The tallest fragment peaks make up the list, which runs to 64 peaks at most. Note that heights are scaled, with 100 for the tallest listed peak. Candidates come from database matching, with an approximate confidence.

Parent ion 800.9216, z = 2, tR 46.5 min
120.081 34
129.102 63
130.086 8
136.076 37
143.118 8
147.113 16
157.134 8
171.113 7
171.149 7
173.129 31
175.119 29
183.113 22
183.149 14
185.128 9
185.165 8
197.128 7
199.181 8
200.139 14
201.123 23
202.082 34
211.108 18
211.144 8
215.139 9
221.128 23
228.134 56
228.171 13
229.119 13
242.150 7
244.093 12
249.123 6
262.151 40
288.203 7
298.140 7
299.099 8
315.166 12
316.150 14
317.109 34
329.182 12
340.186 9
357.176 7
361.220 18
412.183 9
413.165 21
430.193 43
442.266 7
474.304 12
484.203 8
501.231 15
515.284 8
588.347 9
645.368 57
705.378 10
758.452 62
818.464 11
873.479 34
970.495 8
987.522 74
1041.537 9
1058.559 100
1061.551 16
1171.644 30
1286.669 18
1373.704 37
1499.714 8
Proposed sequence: INSDLANDLGNLVSR (0.95)
PTMs: none | Chemical formula: C66H113N21O25 | Calculated mass: 1599.8216 Da | Error: +4.4 ppm | Backbone bonds with an ion: 13 of 14 | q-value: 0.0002 | Precursor neutral mass: 1599.829 Da | Residues the ladder does not order: I1-N2
Explained peaks: [(1058.559, "y(10)"), (987.522, "y(9)"), (758.452, "y(7)"), (645.368, "y(6)"), (228.134, "b(2)"), (430.193, "b(4)"), (262.151, "y(2)"), (1373.704, "y(13)"), (202.082, "internal NS"), (317.109, "internal NSD"), (873.479, "y(8)"), (1171.644, "y(11)"), (175.119, "y(1)"), (201.123, "internal DL-28"), (413.165, "b(4)-17"), (1286.669, "y(12)"), (211.108, "b(2)-17"), (361.220, "y(3)"), (200.139, "a(2)"), (316.150, "internal SDL"), (229.119, "internal DL"), (315.166, "b(3)"), (474.304, "y(4)"), (412.183, "b(4)-18"), (1041.537, "y(10)-17"), (185.128, "internal LA"), (588.347, "y(5)"), (970.495, "y(9)-17"), (299.099, "internal NSD-18"), (157.134, "internal LA-28"), (143.118, "internal LG-28"), (171.113, "internal LG"), (298.140, "b(3)-17")]

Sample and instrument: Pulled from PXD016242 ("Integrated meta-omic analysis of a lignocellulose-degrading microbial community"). Experimental condition: organism: SEM1b microbial consortium (Ruminiclostridium thermocellum, Coprothermobacter proteolyticus, Methanothermobacter thermautotrophicus and others); material: cells from culture; medium: spruce cellulose medium; time: 23 h. Enzyme used for proteolysis: trypsin. Precursors were fragmented using HCD; instrument: Q Exactive.